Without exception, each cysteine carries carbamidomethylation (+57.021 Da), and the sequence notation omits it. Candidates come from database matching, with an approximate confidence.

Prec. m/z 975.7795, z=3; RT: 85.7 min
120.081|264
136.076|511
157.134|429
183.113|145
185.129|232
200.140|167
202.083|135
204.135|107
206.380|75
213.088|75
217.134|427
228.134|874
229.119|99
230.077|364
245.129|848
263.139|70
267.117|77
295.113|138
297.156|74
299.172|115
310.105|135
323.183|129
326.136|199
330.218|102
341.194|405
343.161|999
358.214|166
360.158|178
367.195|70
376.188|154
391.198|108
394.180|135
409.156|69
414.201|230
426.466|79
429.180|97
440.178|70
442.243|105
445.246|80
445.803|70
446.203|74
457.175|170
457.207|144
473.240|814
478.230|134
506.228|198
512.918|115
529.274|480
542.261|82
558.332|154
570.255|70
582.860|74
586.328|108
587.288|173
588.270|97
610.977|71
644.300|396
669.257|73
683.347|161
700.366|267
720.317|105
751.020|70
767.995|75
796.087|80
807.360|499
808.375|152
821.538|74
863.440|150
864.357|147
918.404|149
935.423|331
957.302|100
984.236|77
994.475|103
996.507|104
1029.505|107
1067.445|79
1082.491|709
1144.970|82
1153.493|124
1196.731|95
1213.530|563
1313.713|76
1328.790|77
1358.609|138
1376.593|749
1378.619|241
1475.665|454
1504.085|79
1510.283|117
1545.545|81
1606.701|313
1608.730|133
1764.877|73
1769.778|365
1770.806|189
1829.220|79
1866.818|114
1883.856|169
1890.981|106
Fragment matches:
204.135 → y2
341.194 → y3
442.243 → y4
529.274 → y5
644.300 → y6
807.360 → y7
935.423 → y8
1082.491 → y9
1213.530 → y10
1376.593 → y11
1475.665 → y12
1606.701 → y13
1769.778 → y14
228.134 → b2
457.207 → b4
323.183 → y3-H2O
918.404 → y8-NH3
440.178 → b4-NH3
200.140 → a2
343.161 → internal IND
358.214 → internal PFI
360.158 → internal DPF
376.188 → internal FID
391.198 → internal LNY
394.180 → internal YMV
409.156 → internal NYM
473.240 → internal DPFI
506.228 → internal DLNY
586.328 → internal PFIDL
700.366 → internal PFIDLN
120.081 → immonium F
136.076 → immonium Y
First choice: [+43.0058]-AINDPFIDLNYMVYMFQYDSTHGK (confidence 95%)
PTMs: carbamylation on the N-terminus; Formula: C133H189N31O40S2; Calculated mass: 2924.3150 Da; Bond coverage: 15 of 23; Protein match: Glyceraldehyde-3-phosphate dehydrogenase (GAPDH, P04406); Location: 32-55

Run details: The sample derives from Homo sapiens. Conditions of this sample: clinical group: histologically normal; time: adult; material: monocytes; extract: basic reversed-phase peptide fractionation; method: basic reversed-phase fractionation, LTQ Orbitrap Elite; fraction: 11. The data were collected using HCD fragmentation.